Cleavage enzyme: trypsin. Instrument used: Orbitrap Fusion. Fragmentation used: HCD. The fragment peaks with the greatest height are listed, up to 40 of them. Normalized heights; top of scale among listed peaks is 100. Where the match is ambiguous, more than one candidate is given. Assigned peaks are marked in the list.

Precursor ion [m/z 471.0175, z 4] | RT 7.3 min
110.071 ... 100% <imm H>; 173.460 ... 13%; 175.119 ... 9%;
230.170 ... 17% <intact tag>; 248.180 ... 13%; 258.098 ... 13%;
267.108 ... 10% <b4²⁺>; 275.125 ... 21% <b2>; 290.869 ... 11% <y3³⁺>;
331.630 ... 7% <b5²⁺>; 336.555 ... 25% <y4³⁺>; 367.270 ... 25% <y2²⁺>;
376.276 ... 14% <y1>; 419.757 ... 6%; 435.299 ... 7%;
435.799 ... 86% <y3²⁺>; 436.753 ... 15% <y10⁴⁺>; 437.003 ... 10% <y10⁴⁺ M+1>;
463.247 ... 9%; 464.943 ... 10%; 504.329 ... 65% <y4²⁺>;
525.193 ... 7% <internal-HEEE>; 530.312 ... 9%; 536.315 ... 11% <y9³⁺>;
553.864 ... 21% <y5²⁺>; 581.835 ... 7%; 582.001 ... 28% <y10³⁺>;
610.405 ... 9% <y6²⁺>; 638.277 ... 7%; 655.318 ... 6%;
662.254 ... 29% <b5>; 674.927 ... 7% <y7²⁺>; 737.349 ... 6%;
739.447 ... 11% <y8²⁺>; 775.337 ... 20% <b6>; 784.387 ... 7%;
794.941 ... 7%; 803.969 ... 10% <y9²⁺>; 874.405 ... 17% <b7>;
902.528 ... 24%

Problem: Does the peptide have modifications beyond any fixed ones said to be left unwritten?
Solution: Yes, the peptide has a TMT 6/10/11-plex tag on K10 and a TMT 6/10/11-plex tag on K11.

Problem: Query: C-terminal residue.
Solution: The residue is lysine (K).

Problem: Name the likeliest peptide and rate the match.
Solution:
#1 HHEEEIVHHK[+229.1629]K[+229.1629] - very strong, 99%